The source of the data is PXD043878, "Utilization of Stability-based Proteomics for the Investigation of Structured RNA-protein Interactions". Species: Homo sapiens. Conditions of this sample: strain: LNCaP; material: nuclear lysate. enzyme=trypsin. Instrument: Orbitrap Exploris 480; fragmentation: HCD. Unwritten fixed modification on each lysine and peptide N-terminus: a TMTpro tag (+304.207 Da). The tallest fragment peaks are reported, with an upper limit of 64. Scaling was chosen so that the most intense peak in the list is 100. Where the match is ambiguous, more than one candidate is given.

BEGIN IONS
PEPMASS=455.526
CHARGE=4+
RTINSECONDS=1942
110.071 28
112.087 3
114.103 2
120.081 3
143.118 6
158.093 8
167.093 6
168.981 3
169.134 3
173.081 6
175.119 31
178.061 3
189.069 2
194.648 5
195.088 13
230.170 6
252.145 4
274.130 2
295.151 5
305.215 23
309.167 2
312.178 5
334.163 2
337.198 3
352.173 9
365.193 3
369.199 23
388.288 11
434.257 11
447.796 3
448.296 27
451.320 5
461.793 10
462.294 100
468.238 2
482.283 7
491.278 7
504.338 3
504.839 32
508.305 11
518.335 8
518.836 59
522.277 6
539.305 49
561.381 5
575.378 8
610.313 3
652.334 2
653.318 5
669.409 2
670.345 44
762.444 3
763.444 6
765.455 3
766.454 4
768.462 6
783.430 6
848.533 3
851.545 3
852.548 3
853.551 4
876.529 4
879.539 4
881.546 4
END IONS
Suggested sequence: EGKLIMGIGHR (high, 99%)
Monoisotopic mass: 1818.0795 Da; Intensity explained: 68%; Species: Homo sapiens; Measured neutral mass: 1818.075 Da; Order taken from the database: none
Fragment matches: 110.07 Imm-H, 112.09 Imm-R-NH3, 158.09 y1-NH3, 167.09 int. GH-CO, 175.12 y1, 189.07 int. MG, 195.09 int. GH, 295.15 y2-NH3, 305.22 whole tag, 312.18 y2, 352.17 y3-NH3, 365.19 int. GIGH, 369.20 y3, 434.26 b1, 462.29 b3(2+), 482.28 y4, 491.28 b2, 518.84 b4(2+), 522.28 y5-NH3, 539.31 y5, 575.38 b5(2+), 653.32 y6-NH3, 669.41 b7(2+), 670.35 y6, 783.43 y7